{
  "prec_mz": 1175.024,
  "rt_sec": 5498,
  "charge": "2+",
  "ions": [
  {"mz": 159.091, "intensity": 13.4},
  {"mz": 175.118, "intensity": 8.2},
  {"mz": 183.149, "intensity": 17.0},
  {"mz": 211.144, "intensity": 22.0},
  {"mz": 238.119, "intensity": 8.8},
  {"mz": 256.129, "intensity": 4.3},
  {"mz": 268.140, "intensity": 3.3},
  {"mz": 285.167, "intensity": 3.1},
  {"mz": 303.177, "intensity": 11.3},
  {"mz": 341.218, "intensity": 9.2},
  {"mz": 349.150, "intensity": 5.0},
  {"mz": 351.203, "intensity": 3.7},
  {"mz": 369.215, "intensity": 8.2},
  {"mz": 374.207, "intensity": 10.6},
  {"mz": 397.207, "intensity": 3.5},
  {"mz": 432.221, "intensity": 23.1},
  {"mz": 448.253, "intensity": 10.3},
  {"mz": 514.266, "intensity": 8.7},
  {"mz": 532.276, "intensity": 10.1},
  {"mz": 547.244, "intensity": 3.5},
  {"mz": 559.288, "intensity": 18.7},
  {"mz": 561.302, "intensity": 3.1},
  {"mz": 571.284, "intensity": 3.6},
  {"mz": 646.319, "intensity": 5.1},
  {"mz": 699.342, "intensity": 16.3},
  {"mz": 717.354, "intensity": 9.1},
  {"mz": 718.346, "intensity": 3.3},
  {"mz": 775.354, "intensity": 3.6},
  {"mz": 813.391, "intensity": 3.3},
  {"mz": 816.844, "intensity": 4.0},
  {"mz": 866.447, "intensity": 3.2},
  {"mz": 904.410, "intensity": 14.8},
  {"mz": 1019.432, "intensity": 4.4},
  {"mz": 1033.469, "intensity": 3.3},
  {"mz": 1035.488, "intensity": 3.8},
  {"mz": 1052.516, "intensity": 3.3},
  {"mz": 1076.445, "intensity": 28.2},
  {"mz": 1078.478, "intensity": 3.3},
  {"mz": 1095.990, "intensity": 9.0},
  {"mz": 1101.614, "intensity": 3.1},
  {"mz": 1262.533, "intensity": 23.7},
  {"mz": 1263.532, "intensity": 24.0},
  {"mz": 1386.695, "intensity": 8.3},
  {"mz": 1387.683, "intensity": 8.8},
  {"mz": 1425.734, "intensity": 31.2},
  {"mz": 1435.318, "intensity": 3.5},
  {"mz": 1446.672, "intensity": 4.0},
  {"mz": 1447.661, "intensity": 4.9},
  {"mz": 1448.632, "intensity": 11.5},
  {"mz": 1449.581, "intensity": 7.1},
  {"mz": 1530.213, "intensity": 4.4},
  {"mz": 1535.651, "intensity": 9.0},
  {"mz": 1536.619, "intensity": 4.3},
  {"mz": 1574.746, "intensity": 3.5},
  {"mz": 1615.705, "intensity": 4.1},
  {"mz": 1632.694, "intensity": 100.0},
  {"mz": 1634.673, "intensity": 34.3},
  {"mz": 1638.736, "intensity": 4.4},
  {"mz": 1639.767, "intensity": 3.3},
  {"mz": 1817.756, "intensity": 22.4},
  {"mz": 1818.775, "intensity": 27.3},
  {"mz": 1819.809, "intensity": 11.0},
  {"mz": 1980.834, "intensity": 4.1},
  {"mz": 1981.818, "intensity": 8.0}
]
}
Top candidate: GTPLYGQPSWWGDEEVDEQR [high, 99%]
PTMs: none
Formula: C104H145N27O36
Monoisotopic mass: 2348.0346 Da
Backbone bonds with an ion: 17 of 19
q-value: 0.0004
Observed mass: 2348.033 Da
Fragment ions: Imm-W 159.091, y1 175.118, internal-PL-CO 183.149, internal-PL 211.144, b3-H2O 238.119, b3 256.129, y2-H2O 285.167, y2 303.177, a4 341.218, internal-YGQ 349.150, b4-H2O 351.203, b4 369.215, internal-PLY 374.207, y3 432.221, b5-H2O 514.266, b5 532.276, y4 547.244, internal-PLYGQ 559.288, b6-H2O 571.284, y5 646.319, b7-H2O 699.342, b7 717.354, y6 775.354, y13^2+ 816.844, y7 904.410, y8 1019.432, y9 1076.445, y18^2+ 1095.990, y10 1262.533, y10 M+1 1263.532, y11 1448.632, y12 1535.651, y13 1632.694, y15 1817.756, y16 1980.834

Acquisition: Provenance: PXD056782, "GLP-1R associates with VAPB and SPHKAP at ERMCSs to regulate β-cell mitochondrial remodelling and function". The sample was taken from Rattus norvegicus. The study asks how the activated GLP-1 receptor in pancreatic beta cells links to mitochondrial remodelling. Anti-FLAG co-immunoprecipitates from rat INS-1 832/3 cells stably expressing SNAP/FLAG-tagged human GLP-1R were analysed by label-free LC-MS/MS to define receptor interactors under vehicle versus brief agonist stimulation. Conditions of this sample: material: beta cell line (insulinoma cells); extract: anti-FLAG co-immunoprecipitate, on-bead tryptic digest. Protease used: trypsin. Mass spectrometer: Q Exactive. Fragmentation method: HCD.